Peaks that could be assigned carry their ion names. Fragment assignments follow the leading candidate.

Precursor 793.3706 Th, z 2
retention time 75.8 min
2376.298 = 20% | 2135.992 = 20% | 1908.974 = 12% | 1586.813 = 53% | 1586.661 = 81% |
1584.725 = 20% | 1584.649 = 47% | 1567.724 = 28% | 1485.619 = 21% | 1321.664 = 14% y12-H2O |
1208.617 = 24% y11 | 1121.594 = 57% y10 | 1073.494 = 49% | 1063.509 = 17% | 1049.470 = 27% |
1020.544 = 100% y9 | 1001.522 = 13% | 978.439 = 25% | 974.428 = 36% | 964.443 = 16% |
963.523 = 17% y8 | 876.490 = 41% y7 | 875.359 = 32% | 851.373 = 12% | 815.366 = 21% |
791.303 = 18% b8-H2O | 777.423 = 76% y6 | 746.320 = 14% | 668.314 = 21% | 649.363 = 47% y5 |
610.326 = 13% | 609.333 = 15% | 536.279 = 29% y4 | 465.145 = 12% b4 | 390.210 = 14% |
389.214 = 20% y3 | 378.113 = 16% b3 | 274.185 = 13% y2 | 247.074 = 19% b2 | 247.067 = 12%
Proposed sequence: DMMSTGSVQLFDVR, probability 0.99
Modified residues: none
Molecular formula: C66H108N18O23S2
Precursor error: -0.6 ppm
Matched intensity: 44%
Backbone bonds with an ion: 11 of 13
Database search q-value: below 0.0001
Observed mass: 1584.727 Da
Residues the ladder does not order: D1-M2, V13-R14

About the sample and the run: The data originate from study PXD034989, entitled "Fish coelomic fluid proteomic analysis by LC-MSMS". The protein sample was treated with trypsin for digestion. Analysis was carried out on timsTOF Pro.